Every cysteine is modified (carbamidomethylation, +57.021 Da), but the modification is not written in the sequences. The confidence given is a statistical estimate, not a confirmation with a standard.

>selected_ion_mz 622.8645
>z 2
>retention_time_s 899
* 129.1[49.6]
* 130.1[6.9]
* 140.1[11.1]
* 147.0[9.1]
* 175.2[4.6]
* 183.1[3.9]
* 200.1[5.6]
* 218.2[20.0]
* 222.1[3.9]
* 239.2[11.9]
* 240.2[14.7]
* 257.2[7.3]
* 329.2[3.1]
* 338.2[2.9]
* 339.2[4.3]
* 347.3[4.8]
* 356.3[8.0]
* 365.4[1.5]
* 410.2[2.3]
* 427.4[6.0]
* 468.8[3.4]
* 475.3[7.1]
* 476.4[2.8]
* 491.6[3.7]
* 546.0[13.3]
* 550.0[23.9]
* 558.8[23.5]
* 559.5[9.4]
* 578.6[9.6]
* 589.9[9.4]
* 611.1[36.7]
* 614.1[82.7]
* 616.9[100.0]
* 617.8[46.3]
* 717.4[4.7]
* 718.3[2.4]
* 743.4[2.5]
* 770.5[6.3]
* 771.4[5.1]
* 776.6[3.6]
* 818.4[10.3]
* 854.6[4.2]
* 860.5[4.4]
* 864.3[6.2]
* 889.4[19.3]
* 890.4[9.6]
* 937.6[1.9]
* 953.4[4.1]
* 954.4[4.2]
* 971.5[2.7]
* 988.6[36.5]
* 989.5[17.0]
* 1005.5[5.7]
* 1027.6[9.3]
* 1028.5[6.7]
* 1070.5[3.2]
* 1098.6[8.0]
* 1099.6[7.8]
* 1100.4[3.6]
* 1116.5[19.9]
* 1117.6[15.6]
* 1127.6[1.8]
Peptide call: KQVATIEKEAK
Match probability: 0.99
Other candidates: none
Theoretical neutral mass: 1243.7136 Da | Precursor error: +0.7 ppm | Cleavages seen: 9 of 10 | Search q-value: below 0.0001 | Protein match: Serine/threonine-protein kinase TAO3 (Taok3, Q8BYC6) | Organism: Mus musculus | Neutral mass: 1243.714 Da
Explained peaks: 129.1 y1-H2O+; 147.0 y1+; 200.1 y2-H2O+; 218.2 y2+; 239.2 b2-H2O+; 240.2 b2-NH3+; 257.2 b2+; 329.2 y3-H2O+; 338.2 b3-H2O+; 339.2 b3-NH3+; 347.3 y3+; 356.3 b3+; 410.2 b4-NH3+; 427.4 b4+; 475.3 y4+; 476.4 y4+ 13C; 550.0 b10++ or y10-H2O++; 558.8 y10++; 614.1 parent-H2O++; 717.4 y6+; 718.3 y6+ 13C; 770.5 b7+; 818.4 y7+; 889.4 y8+; 890.4 y8+ 13C; 971.5 y9-NH3+; 988.6 y9+; 989.5 y9+ 13C; 1027.6 b9+; 1028.5 b9+ 13C; 1098.6 b10+; 1116.5 y10+; 1117.6 y10+ 13C

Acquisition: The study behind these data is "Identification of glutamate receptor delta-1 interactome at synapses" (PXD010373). The sample under study is from Mus musculus. Experimental condition: strain: Swiss; material: brain synaptic membrane fraction; time: postnatal day 15; extract: immunoprecipitation, on-bead tryptic digest. Cleaved with trypsin. Acquisition details: instrument Orbitrap Fusion Lumos, fragmentation HCD. Fragment masses are of low resolution, good to about 0.5 m/z.